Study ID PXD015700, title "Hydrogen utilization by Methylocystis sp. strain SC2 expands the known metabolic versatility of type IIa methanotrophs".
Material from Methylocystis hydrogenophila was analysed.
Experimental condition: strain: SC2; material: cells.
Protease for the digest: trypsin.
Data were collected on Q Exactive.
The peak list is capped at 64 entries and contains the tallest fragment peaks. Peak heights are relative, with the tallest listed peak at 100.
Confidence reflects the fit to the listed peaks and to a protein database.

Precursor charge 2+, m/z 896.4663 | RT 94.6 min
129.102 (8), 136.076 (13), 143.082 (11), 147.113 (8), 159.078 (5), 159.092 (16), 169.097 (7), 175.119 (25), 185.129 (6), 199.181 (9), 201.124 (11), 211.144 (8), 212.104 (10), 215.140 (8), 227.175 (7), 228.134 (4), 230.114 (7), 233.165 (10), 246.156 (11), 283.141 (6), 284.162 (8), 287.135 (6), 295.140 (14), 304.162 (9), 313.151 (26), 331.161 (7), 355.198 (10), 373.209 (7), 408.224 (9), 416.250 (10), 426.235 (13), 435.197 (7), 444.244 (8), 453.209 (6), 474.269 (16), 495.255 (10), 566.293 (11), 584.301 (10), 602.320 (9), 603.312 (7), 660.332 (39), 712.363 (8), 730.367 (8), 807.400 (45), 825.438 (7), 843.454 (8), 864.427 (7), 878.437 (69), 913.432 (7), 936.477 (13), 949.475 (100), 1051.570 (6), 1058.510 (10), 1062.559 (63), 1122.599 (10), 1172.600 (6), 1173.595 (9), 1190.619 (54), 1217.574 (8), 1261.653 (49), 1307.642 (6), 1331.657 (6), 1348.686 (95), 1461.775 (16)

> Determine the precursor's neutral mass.
By the relation M = (m/z − 1.00728) × 2, M is 1790.918 Da.

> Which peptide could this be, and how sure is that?
AASTLSAQLAAFGEAVER (almost certain)

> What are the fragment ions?
143.08 (b2), 159.08 (int AS), 175.12 (y1), 185.13 (int LA), 201.12 (int LS), 212.10 (b3-H2O), 215.14 (int TL), 230.11 (b3), 287.14 (y2-NH3), 304.16 (y2), 313.15 (b4-H2O), 331.16 (b4), 373.21 (int ASTL), 416.25 (a5), 426.24 (b5-H2O), 444.24 (b5), 474.27 (y4), 584.30 (b7-H2O), 602.32 (b7), 603.31 (y5), 660.33 (y6), 712.36 (b8-H2O), 730.37 (b8), 807.40 (y7), 843.45 (b9), 878.44 (y8), 949.48 (y9), 1062.56 (y10), 1172.60 (b13-NH3), 1173.60 (y11-NH3), 1190.62 (y11), 1261.65 (y12), 1331.66 (y13-NH3), 1348.69 (y13), 1461.78 (y14)

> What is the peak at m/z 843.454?
The ion at m/z 843.454 is b9, corresponding to the first 9 residues (AASTLSAQL), charge 1+.

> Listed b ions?
b2, b3, b4, b5, b7, b8 and b9.